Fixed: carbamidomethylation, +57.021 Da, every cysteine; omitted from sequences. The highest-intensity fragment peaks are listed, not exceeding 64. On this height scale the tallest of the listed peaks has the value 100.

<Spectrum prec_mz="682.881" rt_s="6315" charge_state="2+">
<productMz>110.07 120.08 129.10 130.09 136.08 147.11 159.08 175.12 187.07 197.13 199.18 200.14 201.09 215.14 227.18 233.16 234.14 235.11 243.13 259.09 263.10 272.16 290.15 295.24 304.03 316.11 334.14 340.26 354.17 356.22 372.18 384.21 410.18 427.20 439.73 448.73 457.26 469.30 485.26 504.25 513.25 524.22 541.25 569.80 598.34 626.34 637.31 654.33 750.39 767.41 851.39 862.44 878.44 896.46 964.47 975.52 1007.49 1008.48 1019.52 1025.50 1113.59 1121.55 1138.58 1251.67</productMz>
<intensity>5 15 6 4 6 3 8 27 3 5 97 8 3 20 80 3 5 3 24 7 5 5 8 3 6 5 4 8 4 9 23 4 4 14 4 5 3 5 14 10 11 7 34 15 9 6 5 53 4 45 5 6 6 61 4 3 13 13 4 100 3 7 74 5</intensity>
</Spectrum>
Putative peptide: LLIEEILNHDR
Estimated probability: 0.99
Mods: none
Molecular formula: C60H101N17O19
Backbone bonds with an ion: 10 of 10
From protein: 4-hydroxy-tetrahydrodipicolinate reductase (dapB, A0AAI8MNQ4)
Position in protein: 16-26
Species: Helicobacter cinaedi
Observed mass: 1363.747 Da
Order not fixed by the main ion series: none
Fragment annotation: Imm-H at 110.07, y1 at 175.12, a2 at 199.18, int. IE-CO at 215.14, b2 at 227.18, int. IE at 243.13, int. EE at 259.09, y2 at 290.15, b3 at 340.26, int. IEE-H2O at 354.17, int. LIE at 356.22, int. IEE at 372.18, y6^2+ at 384.21, y3-NH3 at 410.18, y3 at 427.20, y7-H2O^2+ at 439.73, y7^2+ at 448.73, b4 at 469.30, int. LIEE at 485.26, y8-H2O^2+ at 504.25, y8^2+ at 513.25, y4-NH3 at 524.22, y4 at 541.25, y9^2+ at 569.80, b5 at 598.34, y10^2+ at 626.34, y5 at 654.33, y6-NH3 at 750.39, y6 at 767.41, y7-H2O at 878.44, y7 at 896.46, y8-H2O at 1007.49, y8-NH3 at 1008.48, y8 at 1025.50, y9-NH3 at 1121.55, y9 at 1138.58, y10 at 1251.67

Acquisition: The sample derives from Helicobacter cinaedi CCUG 18818 = ATCC BAA-847. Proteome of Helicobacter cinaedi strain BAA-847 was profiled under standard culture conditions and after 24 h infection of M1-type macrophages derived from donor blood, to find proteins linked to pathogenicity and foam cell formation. Sample conditions: strain: ATCC BAA-847. Enzyme: trypsin. The mass spectrometer used for acquisition was Q Exactive HF.